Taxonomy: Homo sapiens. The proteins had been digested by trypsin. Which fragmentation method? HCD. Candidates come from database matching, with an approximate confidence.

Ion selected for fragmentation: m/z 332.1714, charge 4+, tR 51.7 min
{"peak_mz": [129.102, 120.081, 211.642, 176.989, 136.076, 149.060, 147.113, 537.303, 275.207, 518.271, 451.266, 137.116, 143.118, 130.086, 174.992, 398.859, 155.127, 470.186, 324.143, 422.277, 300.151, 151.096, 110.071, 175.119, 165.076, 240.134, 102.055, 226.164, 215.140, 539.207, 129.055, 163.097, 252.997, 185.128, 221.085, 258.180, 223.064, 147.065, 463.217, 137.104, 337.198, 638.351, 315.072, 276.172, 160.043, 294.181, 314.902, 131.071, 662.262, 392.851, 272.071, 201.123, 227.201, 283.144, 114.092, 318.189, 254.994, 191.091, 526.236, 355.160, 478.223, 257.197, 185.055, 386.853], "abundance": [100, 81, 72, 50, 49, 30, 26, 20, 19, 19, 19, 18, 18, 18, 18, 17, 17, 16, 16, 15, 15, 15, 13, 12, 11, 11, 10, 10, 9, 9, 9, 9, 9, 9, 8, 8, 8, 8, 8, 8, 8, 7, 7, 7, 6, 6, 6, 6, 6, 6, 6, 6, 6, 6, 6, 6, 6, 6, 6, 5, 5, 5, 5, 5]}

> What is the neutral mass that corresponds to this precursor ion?
1324.656 Da, obtained as 4 × (m/z − 1.00728).

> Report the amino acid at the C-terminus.
The residue is lysine (K).

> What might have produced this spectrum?
1. LEKDDSTDFKK, very high, 99%

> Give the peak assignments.
immonium E at 102.055, immonium F at 120.081, y1-H2O at 129.102, y1-NH3 at 130.086, y1 at 147.113, y3²⁺ at 211.642, a2 at 215.140, y2-H2O at 257.197, y2-NH3 at 258.180, y2 at 275.207, y3 at 422.277, y8²⁺ at 478.223, b9²⁺ at 526.236, y4 at 537.303, y5 at 638.351

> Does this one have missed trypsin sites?
2 missed, following K3 and K10.

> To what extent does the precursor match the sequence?
Taking 332.1700 as the calculated m/z, the error equals +4.1 ppm.